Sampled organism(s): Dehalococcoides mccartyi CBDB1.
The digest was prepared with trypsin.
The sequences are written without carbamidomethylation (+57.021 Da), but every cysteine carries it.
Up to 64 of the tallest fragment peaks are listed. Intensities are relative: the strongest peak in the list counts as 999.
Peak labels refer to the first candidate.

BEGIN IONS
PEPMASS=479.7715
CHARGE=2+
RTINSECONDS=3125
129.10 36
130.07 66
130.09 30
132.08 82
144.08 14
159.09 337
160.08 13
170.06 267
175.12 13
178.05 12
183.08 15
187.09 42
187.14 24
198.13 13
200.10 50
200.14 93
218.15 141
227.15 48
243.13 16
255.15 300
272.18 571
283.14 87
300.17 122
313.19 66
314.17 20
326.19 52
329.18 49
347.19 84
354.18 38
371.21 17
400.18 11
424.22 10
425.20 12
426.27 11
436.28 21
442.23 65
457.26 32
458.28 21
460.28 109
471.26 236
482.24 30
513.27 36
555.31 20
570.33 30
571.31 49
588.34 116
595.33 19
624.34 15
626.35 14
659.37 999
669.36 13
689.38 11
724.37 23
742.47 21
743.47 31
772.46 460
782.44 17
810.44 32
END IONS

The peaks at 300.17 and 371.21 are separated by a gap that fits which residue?
The step is 71.04; alanine (A) has residue mass 71.04 and matches it.

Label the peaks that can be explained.
218.15 (y2), 347.19 (y3), 460.28 (y4), 588.34 (y5), 659.37 (y6), 772.46 (y7), 300.17 (b2), 371.21 (b3), 129.10 (y1-H2O), 130.09 (y1-NH3), 329.18 (y3-H2O), 570.33 (y5-H2O), 571.31 (y5-NH3), 482.24 (b4-NH3), 595.33 (b5-NH3), 724.37 (b6-NH3), 272.18 (a2), 471.26 (precursor-NH3++), 200.10 (internal-AQ), 243.13 (internal-IE), 313.19 (internal-LAQ), 314.17 (internal-IEA), 426.27 (internal-LAQI), 442.23 (internal-AQIE), 159.09 (imm W)

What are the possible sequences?
WLAQIEAK (confidence 0.99)

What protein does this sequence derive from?
Uncharacterized protein (cbdbA1245, A0A916NZA8), residues 48 to 55.

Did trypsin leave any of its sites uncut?
The peptide contains none.

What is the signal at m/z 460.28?
mz=460.28; ion=y4; description=the last 4 residues (IEAK), charge 1+